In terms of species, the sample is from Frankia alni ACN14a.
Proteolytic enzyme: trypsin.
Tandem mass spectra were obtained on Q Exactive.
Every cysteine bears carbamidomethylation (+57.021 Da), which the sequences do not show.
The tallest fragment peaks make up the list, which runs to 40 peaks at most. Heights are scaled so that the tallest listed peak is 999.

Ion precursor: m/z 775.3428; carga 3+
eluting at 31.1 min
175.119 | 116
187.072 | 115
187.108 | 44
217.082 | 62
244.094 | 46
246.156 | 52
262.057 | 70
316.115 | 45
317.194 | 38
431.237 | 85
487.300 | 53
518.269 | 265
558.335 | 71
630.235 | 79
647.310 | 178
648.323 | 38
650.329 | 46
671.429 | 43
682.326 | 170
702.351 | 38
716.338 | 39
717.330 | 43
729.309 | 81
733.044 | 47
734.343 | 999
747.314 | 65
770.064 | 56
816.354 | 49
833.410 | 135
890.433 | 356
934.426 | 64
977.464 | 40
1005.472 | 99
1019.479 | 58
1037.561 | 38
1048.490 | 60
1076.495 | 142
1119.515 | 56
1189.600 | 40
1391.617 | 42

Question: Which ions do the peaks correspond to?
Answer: 175.119 y1, 187.072 internal AD, 187.108 internal VS, 217.082 internal DT, 244.094 internal GEG, 246.156 y2, 316.115 internal ADE, 317.194 y3, 431.237 y4, 518.269 y5, 630.235 b7-H2O, 647.310 y6, 716.338 y7-H2O, 729.309 b8-H2O, 734.343 y7, 747.314 b8, 833.410 y8, 890.433 y9, 1019.479 y10, 1076.495 y11, 1391.617 y14

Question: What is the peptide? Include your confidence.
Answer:
#1 GSDTGTEVSVADEGEGVSESNAAR 99%

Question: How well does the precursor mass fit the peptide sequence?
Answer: Calc. m/z 775.3422, error +0.8 ppm.

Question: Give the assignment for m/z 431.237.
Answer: m/z 431.237 is due to y4, that is, the last 4 residues (NAAR), charge 1+.

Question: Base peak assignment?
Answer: m/z 734.343 is labelled y7, which refers to the last 7 residues (SESNAAR), charge 1+.